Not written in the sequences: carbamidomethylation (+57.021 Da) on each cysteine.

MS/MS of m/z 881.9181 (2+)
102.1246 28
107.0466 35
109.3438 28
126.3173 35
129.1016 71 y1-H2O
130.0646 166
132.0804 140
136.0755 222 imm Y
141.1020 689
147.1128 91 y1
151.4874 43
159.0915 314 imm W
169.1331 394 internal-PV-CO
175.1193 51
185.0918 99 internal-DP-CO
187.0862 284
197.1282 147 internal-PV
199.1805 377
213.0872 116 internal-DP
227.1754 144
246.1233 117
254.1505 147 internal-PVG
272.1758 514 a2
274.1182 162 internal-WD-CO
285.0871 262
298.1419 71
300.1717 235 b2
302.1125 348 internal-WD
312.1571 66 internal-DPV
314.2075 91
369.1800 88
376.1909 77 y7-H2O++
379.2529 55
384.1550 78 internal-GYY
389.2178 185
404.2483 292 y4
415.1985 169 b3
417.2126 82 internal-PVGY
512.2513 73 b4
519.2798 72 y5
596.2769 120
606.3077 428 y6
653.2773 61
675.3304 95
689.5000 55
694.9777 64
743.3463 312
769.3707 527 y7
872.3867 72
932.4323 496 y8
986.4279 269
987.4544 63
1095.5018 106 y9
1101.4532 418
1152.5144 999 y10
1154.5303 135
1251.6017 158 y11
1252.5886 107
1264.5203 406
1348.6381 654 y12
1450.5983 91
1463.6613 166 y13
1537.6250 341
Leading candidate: LWDPVGYYYSDGSLK
Conf.: almost certain
Competing matches: n/a
Modifications: none | Formula: C84H115N17O25 | Calculated monoisotopic mass: 1761.8250 Da | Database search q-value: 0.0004 | Stretches of unproven order: L1-W2, G12-L14

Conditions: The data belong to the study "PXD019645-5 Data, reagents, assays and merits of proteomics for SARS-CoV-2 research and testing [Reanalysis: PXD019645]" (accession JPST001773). Proteins were digested with trypsin. For these measurements the instrument was Orbitrap Fusion Lumos.